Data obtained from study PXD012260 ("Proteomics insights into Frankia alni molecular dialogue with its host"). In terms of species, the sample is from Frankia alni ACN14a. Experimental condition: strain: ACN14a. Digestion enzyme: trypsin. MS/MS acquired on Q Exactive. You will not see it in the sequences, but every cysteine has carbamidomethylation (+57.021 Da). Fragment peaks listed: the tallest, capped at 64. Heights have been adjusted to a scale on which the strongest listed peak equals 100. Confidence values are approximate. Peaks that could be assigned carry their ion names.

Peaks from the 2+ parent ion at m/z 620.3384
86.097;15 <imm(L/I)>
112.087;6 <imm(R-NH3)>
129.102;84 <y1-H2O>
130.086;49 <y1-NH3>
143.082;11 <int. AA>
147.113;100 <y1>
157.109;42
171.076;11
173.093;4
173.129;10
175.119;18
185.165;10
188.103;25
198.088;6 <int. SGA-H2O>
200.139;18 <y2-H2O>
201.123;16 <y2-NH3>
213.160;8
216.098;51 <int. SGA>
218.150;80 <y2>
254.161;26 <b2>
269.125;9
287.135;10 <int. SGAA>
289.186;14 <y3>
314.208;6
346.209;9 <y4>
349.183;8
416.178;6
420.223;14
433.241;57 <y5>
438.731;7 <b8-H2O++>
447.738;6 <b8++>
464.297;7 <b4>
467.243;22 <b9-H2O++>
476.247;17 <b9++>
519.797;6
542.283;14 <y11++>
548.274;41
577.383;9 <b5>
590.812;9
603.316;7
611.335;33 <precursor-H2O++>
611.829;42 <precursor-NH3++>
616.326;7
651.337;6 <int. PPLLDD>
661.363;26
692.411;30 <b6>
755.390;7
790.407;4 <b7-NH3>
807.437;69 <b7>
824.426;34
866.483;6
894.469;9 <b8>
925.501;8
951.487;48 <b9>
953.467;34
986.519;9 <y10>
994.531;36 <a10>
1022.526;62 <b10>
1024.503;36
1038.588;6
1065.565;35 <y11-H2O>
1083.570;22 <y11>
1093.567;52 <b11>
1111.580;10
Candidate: RPPLLDDSGAAK - very high
Molecular formula: C53H90N16O18 | Precursor error: +0.3 ppm | Explained intensity: 73% | Organism: Frankia alni | Measured neutral mass: 1238.662 Da | Residues the ladder does not order: P3-L4